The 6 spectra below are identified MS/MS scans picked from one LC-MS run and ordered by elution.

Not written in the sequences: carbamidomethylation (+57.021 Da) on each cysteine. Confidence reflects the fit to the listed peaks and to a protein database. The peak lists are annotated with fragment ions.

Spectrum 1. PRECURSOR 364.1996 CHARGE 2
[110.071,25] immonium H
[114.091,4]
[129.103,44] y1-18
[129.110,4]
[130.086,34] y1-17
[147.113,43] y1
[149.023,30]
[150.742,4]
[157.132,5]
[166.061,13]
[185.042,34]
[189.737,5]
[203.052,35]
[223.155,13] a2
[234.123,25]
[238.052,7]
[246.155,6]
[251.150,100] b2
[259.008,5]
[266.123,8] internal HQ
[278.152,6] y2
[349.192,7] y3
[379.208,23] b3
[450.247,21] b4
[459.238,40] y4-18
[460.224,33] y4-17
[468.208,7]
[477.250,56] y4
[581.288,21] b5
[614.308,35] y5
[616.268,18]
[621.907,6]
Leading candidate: LHQAMK (prob. 0.99)
Bond coverage: 5 of 5 | Protein: Annexin A1 (ANXA1, P04083)

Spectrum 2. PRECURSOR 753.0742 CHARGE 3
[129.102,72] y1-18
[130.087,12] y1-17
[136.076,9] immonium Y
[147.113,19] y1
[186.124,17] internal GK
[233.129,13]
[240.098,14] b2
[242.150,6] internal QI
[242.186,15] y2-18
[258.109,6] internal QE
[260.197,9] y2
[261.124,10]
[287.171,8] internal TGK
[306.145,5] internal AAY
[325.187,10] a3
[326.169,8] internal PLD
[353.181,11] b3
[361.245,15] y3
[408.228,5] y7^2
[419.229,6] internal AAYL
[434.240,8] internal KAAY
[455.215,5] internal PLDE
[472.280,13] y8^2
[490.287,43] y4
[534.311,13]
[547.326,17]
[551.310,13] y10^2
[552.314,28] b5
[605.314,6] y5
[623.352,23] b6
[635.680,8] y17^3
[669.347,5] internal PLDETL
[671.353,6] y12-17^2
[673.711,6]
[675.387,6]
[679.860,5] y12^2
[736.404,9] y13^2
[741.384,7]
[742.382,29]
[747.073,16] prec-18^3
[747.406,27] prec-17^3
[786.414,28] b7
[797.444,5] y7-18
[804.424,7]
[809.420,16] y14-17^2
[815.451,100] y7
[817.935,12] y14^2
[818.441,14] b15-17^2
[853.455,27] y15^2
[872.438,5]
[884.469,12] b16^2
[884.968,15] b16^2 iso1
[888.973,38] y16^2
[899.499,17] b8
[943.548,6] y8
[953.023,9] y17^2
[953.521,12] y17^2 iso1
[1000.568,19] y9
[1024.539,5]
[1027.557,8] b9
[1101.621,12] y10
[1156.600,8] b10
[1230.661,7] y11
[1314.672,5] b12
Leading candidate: (pyro)-QQIKAAYLQETGKPLDETLK (prob. 0.99)
Bond coverage: 17 of 19 | Protein: Annexin A1 (ANXA1, P04083)

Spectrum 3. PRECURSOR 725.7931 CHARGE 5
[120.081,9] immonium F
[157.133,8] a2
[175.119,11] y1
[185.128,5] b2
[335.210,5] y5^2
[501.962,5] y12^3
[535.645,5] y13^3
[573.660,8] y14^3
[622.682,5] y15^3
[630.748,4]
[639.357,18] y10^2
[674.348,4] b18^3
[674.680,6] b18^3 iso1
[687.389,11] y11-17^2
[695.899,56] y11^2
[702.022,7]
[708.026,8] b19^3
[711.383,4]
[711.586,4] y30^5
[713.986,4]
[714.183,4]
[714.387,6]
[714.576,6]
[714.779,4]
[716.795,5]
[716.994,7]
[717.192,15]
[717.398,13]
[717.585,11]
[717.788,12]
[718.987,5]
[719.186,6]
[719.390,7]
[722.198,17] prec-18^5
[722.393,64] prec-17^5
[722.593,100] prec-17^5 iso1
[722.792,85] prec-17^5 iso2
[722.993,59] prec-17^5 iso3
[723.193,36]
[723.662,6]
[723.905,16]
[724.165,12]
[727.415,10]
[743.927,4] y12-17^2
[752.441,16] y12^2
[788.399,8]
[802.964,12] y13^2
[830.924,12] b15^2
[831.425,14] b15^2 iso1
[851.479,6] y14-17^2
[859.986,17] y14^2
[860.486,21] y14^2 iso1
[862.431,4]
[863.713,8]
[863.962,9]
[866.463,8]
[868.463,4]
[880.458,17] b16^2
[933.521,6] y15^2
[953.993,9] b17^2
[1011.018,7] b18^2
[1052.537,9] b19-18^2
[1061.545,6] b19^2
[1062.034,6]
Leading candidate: ALYEAGERRKGTDVNVFNTILTTRSYPQLRR (prob. 0.90)
Bond coverage: 11 of 30 | Protein: Annexin A1 (ANXA1, P04083)

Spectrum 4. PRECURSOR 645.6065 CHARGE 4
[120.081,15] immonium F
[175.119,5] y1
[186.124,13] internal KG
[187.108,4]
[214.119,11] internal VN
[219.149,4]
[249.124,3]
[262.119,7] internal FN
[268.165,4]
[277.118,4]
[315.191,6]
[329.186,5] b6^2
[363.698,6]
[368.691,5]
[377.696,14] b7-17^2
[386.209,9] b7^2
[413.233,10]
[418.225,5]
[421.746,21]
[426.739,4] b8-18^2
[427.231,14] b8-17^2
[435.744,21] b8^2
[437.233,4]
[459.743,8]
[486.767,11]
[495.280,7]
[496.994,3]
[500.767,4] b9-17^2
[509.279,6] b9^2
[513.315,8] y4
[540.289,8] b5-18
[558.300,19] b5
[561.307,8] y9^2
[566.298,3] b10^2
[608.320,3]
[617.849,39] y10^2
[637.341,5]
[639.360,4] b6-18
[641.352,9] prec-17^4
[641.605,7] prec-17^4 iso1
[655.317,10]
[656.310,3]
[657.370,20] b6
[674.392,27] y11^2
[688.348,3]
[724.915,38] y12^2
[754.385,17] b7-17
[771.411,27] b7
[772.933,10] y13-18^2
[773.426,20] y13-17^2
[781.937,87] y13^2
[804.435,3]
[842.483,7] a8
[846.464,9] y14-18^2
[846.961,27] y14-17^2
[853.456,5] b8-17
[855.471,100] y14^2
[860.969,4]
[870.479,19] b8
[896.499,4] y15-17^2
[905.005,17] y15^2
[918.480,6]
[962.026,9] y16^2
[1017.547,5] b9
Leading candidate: RKGTDVNVFNTILTTRSYPQLR (prob. 0.99)
Bond coverage: 11 of 21 | Protein: Annexin A1 (ANXA1, P04083)

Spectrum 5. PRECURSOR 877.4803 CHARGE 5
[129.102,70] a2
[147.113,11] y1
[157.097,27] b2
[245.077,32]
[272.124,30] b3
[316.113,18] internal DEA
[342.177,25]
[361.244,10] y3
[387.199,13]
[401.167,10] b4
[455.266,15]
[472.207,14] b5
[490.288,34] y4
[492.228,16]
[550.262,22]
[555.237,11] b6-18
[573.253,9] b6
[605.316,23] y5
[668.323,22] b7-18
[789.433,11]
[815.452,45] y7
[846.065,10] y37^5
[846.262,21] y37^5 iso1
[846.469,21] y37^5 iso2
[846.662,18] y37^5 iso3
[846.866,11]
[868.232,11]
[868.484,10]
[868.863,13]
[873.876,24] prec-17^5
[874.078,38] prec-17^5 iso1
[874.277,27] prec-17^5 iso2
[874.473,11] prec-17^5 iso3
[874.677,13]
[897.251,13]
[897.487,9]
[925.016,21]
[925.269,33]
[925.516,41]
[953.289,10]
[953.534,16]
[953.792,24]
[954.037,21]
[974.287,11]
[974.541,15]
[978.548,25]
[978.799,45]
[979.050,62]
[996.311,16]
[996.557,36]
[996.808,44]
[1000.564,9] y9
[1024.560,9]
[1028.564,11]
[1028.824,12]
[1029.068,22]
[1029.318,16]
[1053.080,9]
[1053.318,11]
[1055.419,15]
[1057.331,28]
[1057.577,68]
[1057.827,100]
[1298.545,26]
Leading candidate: GVDEATIIDILTKRNNAQRQQIKAAYLQETGKPLDETLK as its M+1 isotope (prob. 0.90)
Bond coverage: 11 of 38 | Protein: Annexin A1 (ANXA1, P04083)

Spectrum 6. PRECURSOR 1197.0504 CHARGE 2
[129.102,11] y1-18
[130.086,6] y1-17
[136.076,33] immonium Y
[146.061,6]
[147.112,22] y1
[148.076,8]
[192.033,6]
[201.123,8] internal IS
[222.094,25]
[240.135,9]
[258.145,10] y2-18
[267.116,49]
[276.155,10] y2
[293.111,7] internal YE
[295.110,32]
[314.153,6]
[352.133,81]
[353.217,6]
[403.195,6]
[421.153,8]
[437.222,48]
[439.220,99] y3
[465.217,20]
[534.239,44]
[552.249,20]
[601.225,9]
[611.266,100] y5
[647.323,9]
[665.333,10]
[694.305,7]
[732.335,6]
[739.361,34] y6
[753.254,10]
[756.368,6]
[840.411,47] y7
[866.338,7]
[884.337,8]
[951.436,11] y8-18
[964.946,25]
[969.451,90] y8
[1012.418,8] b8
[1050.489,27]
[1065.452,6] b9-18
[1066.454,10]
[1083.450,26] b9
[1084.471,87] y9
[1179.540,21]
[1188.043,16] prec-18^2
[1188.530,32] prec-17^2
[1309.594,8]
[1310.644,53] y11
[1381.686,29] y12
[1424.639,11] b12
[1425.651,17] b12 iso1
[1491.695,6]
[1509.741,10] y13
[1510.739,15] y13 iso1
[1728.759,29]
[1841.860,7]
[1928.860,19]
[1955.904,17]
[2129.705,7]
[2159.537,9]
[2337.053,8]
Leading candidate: (carb)-M(ox)YGISLCQAILDETKGDYEK (prob. 0.99)
Bond coverage: 11 of 19 | Protein: Annexin A1 (ANXA1, P04083)

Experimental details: Origin (species): Homo sapiens. The enzyme used for digestion was trypsin. Note that fragmentation was by HCD.